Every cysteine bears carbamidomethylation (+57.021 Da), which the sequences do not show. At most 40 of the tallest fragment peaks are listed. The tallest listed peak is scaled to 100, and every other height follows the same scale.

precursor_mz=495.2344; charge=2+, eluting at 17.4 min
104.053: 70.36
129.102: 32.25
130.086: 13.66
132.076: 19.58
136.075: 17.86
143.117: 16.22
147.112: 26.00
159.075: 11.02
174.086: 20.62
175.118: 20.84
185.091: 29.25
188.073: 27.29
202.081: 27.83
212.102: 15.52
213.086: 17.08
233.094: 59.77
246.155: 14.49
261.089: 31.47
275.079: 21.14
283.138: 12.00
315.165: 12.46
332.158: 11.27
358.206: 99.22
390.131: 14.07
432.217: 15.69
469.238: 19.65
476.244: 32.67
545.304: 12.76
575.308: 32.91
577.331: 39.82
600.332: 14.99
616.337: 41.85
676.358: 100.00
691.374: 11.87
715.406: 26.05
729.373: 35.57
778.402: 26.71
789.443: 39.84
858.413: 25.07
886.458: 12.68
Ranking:
1. MEELEPNK 99%
Modified residues: none
Molecular formula: C41H68N10O16S
Bond coverage: 5 of 7
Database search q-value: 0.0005
Observed mass: 988.454 Da
Order not fixed by the main ion series: L4-E5, P6-N7
Ion assignments: 147.112 (y1); 358.206 (y3); 600.332 (y5); 729.373 (y6); 858.413 (y7); 261.089 (b2); 390.131 (b3); 129.102 (y1-H2O); 130.086 (y1-NH3); 469.238 (y4-H2O); 233.094 (a2); 104.053 (immonium M)

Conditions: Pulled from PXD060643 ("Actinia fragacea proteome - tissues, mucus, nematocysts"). Origin (species): Actinia fragacea. Sample details: extract: SDT buffer protein extract, trypsin digest. Peptides were produced with trypsin as the protease. Data were collected on Q Exactive HF.